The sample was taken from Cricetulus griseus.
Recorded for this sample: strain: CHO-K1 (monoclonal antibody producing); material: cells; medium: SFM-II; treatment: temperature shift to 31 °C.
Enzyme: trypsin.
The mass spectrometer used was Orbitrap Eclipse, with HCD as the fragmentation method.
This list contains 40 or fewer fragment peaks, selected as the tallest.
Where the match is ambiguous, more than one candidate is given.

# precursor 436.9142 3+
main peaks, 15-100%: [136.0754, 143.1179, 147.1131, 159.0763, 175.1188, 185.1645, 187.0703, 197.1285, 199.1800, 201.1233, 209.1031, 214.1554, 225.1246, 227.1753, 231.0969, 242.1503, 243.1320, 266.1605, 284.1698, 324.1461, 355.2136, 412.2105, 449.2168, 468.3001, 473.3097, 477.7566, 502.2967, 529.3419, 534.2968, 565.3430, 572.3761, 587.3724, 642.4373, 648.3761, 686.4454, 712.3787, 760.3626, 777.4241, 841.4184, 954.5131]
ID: LQILEM(ox)PLAHK
Reliability: very strong
Modified residues: oxidation on M6 | Elemental formula: C59H101N15O16S | Error: -4.9 ppm | Explained intensity: 59% | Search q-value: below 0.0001 | Measured neutral mass: 1307.721 Da | Order taken from the database: L1-Q2
Fragment matches:
y5 565.3430
int. IL-CO 199.1800
b2 242.1503
y1 147.1131
y7 841.4184
b2-NH3 225.1246
y2 284.1698
y7-CH4SO 777.4241
a2 214.1554
int. IL 227.1753
y6 712.3787
y8²⁺ 477.7566
int. AH 209.1031
y2-H2O 266.1605
y8 954.5131
y4 468.3001
y9²⁺ 534.2968
y9-CH4SO²⁺ 502.2967
y7-H2O²⁺ 412.2105
y3 355.2136
int. LE 243.1320